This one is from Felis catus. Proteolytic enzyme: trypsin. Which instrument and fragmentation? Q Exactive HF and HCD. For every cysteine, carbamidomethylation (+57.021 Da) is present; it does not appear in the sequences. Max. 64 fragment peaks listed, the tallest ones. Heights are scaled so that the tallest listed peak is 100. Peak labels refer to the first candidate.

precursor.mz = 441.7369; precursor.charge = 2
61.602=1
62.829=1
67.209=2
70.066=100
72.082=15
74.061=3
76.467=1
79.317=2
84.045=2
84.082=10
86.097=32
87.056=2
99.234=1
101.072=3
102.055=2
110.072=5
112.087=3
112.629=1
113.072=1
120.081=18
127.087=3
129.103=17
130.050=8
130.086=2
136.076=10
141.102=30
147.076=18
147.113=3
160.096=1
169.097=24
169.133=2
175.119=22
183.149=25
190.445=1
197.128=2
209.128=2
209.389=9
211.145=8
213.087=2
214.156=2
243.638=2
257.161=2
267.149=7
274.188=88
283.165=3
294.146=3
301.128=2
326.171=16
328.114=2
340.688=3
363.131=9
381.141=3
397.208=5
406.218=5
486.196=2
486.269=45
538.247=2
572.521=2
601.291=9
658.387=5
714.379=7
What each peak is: 70.066 Imm-P | 72.082 Imm-V | 86.097 Imm-L/I | 112.087 Imm-R-NH3 | 141.102 a2 | 169.097 b2 | 175.119 y1 | 183.149 internal PL-CO | 211.145 internal PL | 213.087 internal DP | 243.638 y4^2 | 257.161 y2-NH3 | 274.188 y2 | 326.171 internal PLD | 328.114 internal DPD | 397.208 b4 | 406.218 y7^2 | 486.269 y4 | 538.247 internal PLDPD | 601.291 y5 | 714.379 y6
Interpretation: APLDPDVR
Conf.: almost certain
Theoretical neutral mass: 881.4607 Da; Precursor error: -1.6 ppm; Share of listed intensity explained: 72%; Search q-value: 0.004; Source protein: Glycerol-3-phosphate phosphatase (PGP, A0ABI7WIH8); Protein positions: 160-167; Neutral mass: 881.459 Da